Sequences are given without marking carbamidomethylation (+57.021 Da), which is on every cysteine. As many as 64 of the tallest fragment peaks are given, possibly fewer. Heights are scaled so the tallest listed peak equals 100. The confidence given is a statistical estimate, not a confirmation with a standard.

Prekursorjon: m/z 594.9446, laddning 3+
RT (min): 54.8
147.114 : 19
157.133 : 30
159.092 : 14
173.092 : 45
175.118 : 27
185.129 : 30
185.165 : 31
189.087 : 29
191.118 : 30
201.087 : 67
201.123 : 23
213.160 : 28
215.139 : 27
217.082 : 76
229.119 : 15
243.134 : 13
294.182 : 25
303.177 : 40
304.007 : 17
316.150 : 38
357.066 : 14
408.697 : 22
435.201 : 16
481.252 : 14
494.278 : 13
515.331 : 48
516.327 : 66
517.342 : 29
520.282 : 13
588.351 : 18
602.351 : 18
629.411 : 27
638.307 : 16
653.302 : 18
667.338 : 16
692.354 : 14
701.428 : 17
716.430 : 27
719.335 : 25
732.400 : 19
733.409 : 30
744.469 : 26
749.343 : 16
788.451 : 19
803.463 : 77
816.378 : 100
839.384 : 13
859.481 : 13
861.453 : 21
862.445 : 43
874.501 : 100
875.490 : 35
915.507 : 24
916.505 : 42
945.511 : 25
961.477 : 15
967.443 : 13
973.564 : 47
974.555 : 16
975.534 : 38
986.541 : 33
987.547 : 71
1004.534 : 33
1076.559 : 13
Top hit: AFPHAEWQPSDVDQR
P(correct): 90%
Molecular formula: C79H111N23O25
Error: -0.1 ppm
Bond coverage: 6 of 14
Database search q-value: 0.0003
From protein: Methyltransferase-like 26 (METTL26, Q32KX8)
Location: 48-62
Species: Bos taurus
Labelled peaks: imm. W at 159.09, y1 at 175.12, a2 at 191.12, y2 at 303.18, y7 2+ at 408.70, b6 at 653.30, y6 at 719.34, y7 at 816.38, b7 at 839.38, b8 at 967.44

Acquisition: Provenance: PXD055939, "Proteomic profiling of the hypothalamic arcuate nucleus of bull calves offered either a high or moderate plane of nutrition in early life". The sample was taken from Bos taurus. The sample: material: hypothalamic arcuate nucleus. The protein sample was treated with trypsin for digestion. The instrument in this experiment was Q Exactive HF; ions were fragmented by HCD.